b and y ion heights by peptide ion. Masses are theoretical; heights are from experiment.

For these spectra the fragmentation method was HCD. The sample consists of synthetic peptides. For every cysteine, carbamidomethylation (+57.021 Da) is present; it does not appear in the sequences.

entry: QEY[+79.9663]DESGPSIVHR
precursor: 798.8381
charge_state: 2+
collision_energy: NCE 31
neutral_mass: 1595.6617
mz: [175.119, 258.108, 312.178, 411.246, 501.138, 524.330, 611.362, 670.288, 708.415, 765.437, 852.469, 981.511, 1096.538, 1339.568]
i: [68, 17, 53, 68, 6, 14, 6, 6, 61, 100, 93, 40, 19, 22]
ann: ["y1", "b2", "y2", "y3", "b3", "y4", "y5", "y11 2+", "y6", "y7", "y8", "y9", "y10", "y11"]

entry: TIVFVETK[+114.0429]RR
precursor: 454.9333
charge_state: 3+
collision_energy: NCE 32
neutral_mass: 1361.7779
mz: [175.119, 215.139, 337.706, 402.228, 451.762, 516.790, 525.296, 574.830, 631.372, 1032.572]
i: [3, 8, 3, 1, 5, 2, 26, 100, 5, 1]
ann: ["y1", "b2", "y4 2+", "y5 2+", "y6 2+", "b8 2+", "y7 2+", "y8 2+", "y9 2+", "b8"]

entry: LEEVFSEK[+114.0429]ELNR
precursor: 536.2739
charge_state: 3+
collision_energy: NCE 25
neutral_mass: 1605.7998
mz: [175.119, 243.134, 289.162, 372.177, 387.217, 402.246, 451.738, 471.245, 495.254, 531.289, 538.767, 568.788, 603.288, 618.313, 682.844, 705.345, 747.365, 773.426, 834.388, 902.469, 989.501, 1076.526, 1136.569]
i: [7, 64, 15, 18, 13, 18, 7, 8, 27, 27, 2, 56, 1, 29, 100, 2, 51, 19, 5, 10, 28, 2, 17]
ann: ["y1", "b2", "y2", "b3", "y5 2+", "y3", "y6 2+", "b4", "y7 2+", "y4", "b8 2+", "y8 2+", "b9 2+", "b5", "y10 2+", "b6", "y11 2+", "y5", "b7", "y6", "y7", "b8", "y8"]

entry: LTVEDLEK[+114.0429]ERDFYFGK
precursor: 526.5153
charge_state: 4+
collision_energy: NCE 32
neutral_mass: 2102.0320
mz: [147.113, 204.134, 215.139, 351.203, 443.250, 466.735, 478.233, 514.266, 515.928, 531.256, 554.270, 558.277, 597.285, 630.307, 652.325, 661.334, 663.990, 671.361, 716.846, 773.388, 776.361, 830.902, 895.423, 932.462, 944.957, 1061.505, 1303.643]
i: [11, 33, 26, 28, 2, 4, 1, 8, 4, 13, 1, 10, 1, 5, 39, 10, 1, 1, 41, 27, 2, 65, 100, 2, 4, 2, 1]
ann: ["y1", "y2", "b2", "y3", "b4", "y7 2+", "y10 3+", "y4", "y11 3+", "y8 2+", "y12 3+", "b5", "y13 3+", "y14 3+", "y9 2+", "y5", "y15 3+", "b6", "y10 2+", "y11 2+", "y6", "y12 2+", "y13 2+", "y7", "y14 2+", "y8", "y9"]

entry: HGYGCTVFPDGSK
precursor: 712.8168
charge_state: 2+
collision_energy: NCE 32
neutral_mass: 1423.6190
mz: [147.113, 195.088, 234.145, 291.166, 358.151, 406.193, 415.172, 503.246, 575.203, 650.314, 676.251, 749.383, 775.319, 850.430, 922.388, 1010.461, 1067.483, 1134.467, 1191.489, 1230.546, 1278.521, 1287.567]
i: [14, 63, 10, 52, 18, 9, 6, 100, 7, 38, 9, 7, 24, 6, 34, 4, 16, 11, 2, 16, 3, 24]
ann: ["y1", "b2", "y2", "y3", "b3", "y4", "b4", "y5", "b5", "y6", "b6", "y7", "b7", "y8", "b8", "y9", "y10", "b10", "b11", "y11", "b12", "y12"]